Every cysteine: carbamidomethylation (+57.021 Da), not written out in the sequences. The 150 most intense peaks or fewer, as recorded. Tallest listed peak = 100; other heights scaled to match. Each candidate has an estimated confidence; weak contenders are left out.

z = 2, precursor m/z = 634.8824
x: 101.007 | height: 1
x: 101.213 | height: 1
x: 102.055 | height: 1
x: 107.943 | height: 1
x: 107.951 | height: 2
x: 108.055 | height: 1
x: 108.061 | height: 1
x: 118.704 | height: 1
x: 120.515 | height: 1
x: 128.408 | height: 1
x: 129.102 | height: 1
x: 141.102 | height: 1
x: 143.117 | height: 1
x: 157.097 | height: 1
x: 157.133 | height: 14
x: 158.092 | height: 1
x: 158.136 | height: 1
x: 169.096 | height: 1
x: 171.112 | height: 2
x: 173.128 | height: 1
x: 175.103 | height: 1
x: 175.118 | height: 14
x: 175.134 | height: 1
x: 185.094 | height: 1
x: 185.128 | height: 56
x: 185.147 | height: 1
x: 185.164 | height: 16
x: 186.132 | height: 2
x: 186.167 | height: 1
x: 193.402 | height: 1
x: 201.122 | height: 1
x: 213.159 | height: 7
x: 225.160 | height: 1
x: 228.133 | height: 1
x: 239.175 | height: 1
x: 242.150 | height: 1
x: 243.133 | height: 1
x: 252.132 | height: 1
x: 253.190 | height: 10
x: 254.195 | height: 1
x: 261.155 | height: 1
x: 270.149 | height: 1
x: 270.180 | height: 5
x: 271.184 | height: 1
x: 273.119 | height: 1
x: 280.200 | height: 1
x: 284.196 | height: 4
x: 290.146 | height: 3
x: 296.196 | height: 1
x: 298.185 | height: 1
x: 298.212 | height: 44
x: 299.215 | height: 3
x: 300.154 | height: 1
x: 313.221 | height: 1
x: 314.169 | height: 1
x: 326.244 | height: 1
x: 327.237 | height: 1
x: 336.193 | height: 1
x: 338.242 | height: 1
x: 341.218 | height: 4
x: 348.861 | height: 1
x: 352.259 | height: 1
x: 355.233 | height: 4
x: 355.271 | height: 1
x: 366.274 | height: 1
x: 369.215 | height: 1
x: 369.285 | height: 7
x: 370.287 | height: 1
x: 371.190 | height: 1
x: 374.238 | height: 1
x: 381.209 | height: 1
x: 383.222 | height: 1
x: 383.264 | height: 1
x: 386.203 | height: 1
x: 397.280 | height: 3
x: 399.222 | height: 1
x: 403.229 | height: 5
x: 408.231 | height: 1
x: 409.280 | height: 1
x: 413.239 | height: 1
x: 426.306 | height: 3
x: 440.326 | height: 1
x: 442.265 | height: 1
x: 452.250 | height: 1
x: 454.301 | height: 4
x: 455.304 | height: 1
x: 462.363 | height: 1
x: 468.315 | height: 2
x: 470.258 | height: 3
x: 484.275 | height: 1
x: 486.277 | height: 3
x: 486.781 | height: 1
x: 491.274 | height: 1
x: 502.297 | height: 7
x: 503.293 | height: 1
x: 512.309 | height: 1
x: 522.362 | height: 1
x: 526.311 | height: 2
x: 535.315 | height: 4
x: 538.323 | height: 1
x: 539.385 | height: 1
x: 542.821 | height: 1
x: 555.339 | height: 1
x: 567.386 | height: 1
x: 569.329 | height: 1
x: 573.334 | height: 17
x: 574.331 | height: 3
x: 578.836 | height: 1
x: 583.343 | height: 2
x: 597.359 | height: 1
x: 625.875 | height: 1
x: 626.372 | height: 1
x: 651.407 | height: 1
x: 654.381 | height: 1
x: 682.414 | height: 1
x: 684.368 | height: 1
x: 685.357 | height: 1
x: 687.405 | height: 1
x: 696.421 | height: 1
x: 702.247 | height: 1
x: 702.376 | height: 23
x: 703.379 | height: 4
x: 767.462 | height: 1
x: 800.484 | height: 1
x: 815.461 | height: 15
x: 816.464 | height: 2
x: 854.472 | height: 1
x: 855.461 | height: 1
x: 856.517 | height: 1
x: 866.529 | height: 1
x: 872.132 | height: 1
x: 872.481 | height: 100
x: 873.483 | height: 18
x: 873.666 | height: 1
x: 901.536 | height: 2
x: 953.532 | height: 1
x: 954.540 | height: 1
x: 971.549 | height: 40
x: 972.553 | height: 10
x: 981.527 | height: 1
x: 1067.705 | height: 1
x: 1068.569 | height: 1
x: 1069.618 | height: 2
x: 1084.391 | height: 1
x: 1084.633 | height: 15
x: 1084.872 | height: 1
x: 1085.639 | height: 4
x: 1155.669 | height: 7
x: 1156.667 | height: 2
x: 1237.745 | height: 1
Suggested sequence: IALVGLEAVIDR (very strong)
Mods: none
Elemental formula: C57H101N15O17
Mass error: +0.2 ppm
Explained intensity: 86%
Precursor neutral mass: 1267.750 Da
Marked peaks:
102.055	imm. E
129.102	int VG-CO
143.117	int GL-CO
157.097	int VG
157.133	a2
158.092	y1-NH3
158.136	a2 M+1
171.112	int GL
175.118	y1
185.128	b2
185.164	int LV-CO
186.132	b2 M+1
186.167	int LV-CO M+1
213.159	int LV
243.133	int LE
270.180	int LVG
271.184	int LVG M+1
273.119	y2-NH3
280.200	b3-H2O
284.196	int ALV
290.146	y2
298.212	b3
299.215	b3 M+1
300.154	int GLE
314.169	int LEA
341.218	int ALVG
369.285	a4
370.287	a4 M+1
371.190	int GLEA
383.264	int LVGL
386.203	y3-NH3
397.280	b4
399.222	int VGLE
403.229	y3
408.231	y7^2
413.239	int LEAV
426.306	a5
454.301	b5
455.304	b5 M+1
486.277	y9^2
486.781	y9^2 M+1
502.297	y4
542.821	y10^2
567.386	b6
569.329	y11-H2O^2
573.334	y5
625.875	p-H2O^2
626.372	p-H2O^2 M+1
684.368	y6-H2O
696.421	b7
702.376	y6
703.379	y6 M+1
767.462	b8
815.461	y7
816.464	y7 M+1
854.472	y8-H2O
855.461	y8-NH3
866.529	b9
872.481	y8
873.483	y8 M+1
953.532	y9-H2O
971.549	y9
972.553	y9 M+1
1084.633	y10
1085.639	y10 M+1
1155.669	y11
1156.667	y11 M+1
Likely also present: ISPATLLAELNK (2+), giving b2 201.122, y2 261.155, b4 369.215, y3 374.238, b5 470.258, b6 583.343, y6 687.405, y7 800.484, y8 901.536, y10 1069.618

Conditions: The sample was sourced from Marchantia polymorpha. Proteolytic enzyme: trypsin. Acquired on Q Exactive Plus with HCD.